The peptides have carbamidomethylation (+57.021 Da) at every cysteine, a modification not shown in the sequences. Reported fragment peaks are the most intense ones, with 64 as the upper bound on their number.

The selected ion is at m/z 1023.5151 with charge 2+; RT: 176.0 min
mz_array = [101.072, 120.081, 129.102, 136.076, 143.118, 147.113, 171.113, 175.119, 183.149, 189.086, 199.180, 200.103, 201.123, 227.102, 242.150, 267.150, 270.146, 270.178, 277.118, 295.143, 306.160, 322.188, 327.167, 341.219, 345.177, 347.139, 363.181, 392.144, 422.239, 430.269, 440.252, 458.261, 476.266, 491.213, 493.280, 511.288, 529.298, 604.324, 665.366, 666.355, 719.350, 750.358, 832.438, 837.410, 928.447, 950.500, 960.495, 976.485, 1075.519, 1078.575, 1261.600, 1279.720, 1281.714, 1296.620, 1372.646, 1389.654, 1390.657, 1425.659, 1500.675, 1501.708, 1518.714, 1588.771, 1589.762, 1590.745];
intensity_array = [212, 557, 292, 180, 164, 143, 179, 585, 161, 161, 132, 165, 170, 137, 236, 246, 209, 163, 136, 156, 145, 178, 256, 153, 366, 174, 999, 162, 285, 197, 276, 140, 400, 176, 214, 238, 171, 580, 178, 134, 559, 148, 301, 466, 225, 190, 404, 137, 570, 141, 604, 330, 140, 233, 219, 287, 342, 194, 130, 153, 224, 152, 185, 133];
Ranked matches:
1. STVGLAQQWDQLDQLGMR [99%]
Explained intensity: 58% | Bonds covered: 15 of 17 | Protein match: Spectrin alpha chain, non-erythrocytic 1 (SPTAN1, Q13813) | Taxon: Homo sapiens | Neutral mass: 2045.016 Da | Order not fixed by the main ion series: S1-T2, V3-G4
Ion assignments: y1+ +R (175.119), y2+ +M (306.160), y3+ +G (363.181), y4+ +L (476.266), y5+ +Q (604.324), y6+ +D (719.350), y7+ +L (832.438), y8+ +Q (960.495), y9+ +D (1075.519), y10+ +W (1261.600), y11+ +Q (1389.654), b2+ +ST (189.086), b4+ +VG (345.177), b5+ +L (458.261), b6+ +A (529.298), y12-H2O++ (750.358), b3-H2O+ (270.146), b4-H2O+ (327.167), b5-H2O+ (440.252), b6-H2O+ (511.288), b13-NH3+ (1425.659), a5+ (430.269), internal GL-CO (143.118), internal GL (171.113), internal AQ (200.103), internal TV (201.123), internal QL (242.150), internal VGLA (341.219), Q immonium (101.072), y11+ M+1 (1390.657)

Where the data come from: Species: Homo sapiens. The sample: method: Q Exactive, LC-MS/MS. Method used for fragmentation: HCD.